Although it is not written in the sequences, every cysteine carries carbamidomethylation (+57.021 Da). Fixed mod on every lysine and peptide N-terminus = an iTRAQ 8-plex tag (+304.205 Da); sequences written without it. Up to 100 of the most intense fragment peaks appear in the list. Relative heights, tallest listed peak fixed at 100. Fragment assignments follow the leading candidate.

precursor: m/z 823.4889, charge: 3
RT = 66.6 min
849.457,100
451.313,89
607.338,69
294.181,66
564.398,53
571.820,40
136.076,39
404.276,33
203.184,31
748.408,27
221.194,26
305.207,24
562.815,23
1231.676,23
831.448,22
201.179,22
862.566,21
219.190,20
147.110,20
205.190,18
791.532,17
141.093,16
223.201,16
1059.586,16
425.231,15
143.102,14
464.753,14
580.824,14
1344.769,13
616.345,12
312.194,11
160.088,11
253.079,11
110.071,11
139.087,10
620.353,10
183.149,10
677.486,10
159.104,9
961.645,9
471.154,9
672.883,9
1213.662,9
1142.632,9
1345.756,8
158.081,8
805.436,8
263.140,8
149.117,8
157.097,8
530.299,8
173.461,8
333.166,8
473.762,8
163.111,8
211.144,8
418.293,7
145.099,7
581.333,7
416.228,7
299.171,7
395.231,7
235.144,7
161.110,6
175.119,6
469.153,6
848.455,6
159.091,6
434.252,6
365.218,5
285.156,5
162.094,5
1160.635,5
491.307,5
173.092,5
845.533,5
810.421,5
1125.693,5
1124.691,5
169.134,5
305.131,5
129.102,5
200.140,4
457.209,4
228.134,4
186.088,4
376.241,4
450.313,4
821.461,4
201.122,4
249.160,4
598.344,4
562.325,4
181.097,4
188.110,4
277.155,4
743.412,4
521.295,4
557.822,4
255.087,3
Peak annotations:
- 849.457: b5
- 451.313: y1
- 564.398: y2
- 136.076: imm. Y
- 404.276: b1
- 748.408: b4
- 1231.676: b9
- 831.448: b5-18
- 862.566: y5
- 791.532: y4
- 1059.586: b7
- 1344.769: b10
- 620.353: b3
- 677.486: y3
- 961.645: y6
- 1213.662: b9-18
- 1142.632: b8-18
- 299.171: internal ANL
- 285.156: internal VAN
- 1160.635: b8
- 491.307: b2
- 845.533: y5-17
- 1125.693: y7+i
- 1124.691: y7
- 821.461: a5
Top hit: VSEQTPLTALYVANLIK
Confidence: secure
Elemental formula: C99[13C]14H190N26[15N]2O32; Mass error: -2.5 ppm; Share of listed intensity explained: 40%; Cleavages seen: 15 of 16; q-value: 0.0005; Order not fixed by the main ion series: P6-L7

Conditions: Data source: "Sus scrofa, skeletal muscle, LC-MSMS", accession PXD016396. The biological source of the sample is Sus scrofa domesticus. Sample conditions: run type: fraction series; strain: Duroc x Landrace x Large White crossbred; material: longissimus dorsi skeletal muscle; multiplexed diets: control (1.31% lysine), lysine deficiency (0.83% lysine), lysine rescue, pooled reference; fraction: 10. The proteins were cleaved with trypsin. Which instrument and fragmentation? Orbitrap Fusion and HCD.